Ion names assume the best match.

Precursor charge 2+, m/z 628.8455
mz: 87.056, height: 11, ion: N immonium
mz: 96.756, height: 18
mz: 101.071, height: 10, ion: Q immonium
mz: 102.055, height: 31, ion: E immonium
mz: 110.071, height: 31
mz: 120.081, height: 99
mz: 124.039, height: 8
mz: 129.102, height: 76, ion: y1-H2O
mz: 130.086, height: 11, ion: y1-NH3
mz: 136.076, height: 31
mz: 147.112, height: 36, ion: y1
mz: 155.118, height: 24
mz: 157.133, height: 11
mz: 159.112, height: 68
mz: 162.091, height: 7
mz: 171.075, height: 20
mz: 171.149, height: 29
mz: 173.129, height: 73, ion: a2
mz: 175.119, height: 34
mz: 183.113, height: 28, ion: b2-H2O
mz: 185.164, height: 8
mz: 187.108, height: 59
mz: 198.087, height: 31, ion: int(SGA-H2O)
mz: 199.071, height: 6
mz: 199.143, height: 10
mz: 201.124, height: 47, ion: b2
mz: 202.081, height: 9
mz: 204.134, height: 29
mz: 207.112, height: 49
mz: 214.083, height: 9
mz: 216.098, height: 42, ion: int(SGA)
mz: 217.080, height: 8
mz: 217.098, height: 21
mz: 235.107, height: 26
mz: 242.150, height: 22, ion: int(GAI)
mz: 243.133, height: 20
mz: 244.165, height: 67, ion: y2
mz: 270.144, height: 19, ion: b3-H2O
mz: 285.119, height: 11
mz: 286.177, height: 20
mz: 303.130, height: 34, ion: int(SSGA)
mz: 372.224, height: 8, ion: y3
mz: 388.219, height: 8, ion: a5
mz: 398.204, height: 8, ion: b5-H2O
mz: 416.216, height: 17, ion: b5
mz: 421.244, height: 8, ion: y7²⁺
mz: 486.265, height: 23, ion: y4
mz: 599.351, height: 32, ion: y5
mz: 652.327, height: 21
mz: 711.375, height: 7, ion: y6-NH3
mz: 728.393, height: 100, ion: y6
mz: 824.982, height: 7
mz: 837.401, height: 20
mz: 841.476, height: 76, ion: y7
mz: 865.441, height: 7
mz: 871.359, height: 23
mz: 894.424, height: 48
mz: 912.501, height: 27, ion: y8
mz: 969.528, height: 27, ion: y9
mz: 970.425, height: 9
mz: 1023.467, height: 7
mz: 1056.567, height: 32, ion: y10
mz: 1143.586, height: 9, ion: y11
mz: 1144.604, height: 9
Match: LSSGAIELNQPK (very strong)
Modifications: none
Calculated monoisotopic mass: 1255.6772 Da
Precursor mass error: -0.6 ppm
Explained intensity: 53%
Bonds covered: 11 of 11
Observed mass: 1255.676 Da

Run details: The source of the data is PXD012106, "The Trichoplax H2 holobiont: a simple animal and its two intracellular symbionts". Source species: Trichoplax sp. H2. Experimental condition: material: whole animals. The peptides come from proteins digested with trypsin. The spectra come from Q Exactive, and fragmentation was by HCD.